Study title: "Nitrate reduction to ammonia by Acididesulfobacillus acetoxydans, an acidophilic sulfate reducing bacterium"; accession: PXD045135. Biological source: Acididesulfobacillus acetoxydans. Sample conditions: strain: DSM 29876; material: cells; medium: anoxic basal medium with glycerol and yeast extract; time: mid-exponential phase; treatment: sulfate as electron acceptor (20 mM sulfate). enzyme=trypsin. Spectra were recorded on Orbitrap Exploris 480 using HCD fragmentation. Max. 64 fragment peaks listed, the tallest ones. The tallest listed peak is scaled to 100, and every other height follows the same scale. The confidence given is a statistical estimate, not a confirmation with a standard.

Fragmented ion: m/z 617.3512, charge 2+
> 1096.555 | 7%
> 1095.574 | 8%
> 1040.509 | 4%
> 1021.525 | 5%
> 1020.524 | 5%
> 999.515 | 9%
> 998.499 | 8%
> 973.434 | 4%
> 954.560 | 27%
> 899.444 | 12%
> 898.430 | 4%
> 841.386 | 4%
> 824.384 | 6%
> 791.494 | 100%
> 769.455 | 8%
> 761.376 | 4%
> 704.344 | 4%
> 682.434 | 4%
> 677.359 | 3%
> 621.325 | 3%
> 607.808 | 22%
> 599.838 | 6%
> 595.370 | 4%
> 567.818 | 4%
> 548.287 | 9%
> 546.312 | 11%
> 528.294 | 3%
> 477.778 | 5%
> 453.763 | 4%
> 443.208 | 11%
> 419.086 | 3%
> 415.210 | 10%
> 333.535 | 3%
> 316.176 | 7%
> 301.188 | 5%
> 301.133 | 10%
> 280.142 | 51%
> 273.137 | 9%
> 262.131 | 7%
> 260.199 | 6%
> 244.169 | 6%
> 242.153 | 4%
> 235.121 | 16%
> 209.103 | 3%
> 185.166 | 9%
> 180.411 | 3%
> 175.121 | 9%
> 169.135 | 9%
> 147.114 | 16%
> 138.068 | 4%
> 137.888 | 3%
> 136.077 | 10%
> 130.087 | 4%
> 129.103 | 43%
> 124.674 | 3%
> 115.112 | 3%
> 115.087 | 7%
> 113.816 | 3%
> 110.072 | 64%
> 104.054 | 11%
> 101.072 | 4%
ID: AAHYPVHLAVR (confidence 0.99)
Chemical formula: C57H88N18O13 | Share of listed intensity explained: 52% | Cleavages seen: 5 of 10 | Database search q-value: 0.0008 | Protein: N-acetylglucosamine-6-phosphate deacetylase (DEACI_2009, A0A8S0W901) | Location: 347-357 | Protein's organism: Acididesulfobacillus acetoxydans
What each peak is: 175.12 [y(1)] | 595.37 [y(5)] | 791.49 [y(7)] | 954.56 [y(8)] | 477.78 [y(8) 2+] | 546.31 [y(9) 2+] | 280.14 [b(3)] | 443.21 [b(4)] | 262.13 [b(3)-H2O] | 621.33 [b(6)-H2O] | 115.09 [a(2)] | 415.21 [a(4)] | 209.10 [internal AH] | 273.14 [internal HY-CO] | 301.13 [internal HY] | 110.07 [imm. H] | 136.08 [imm. Y]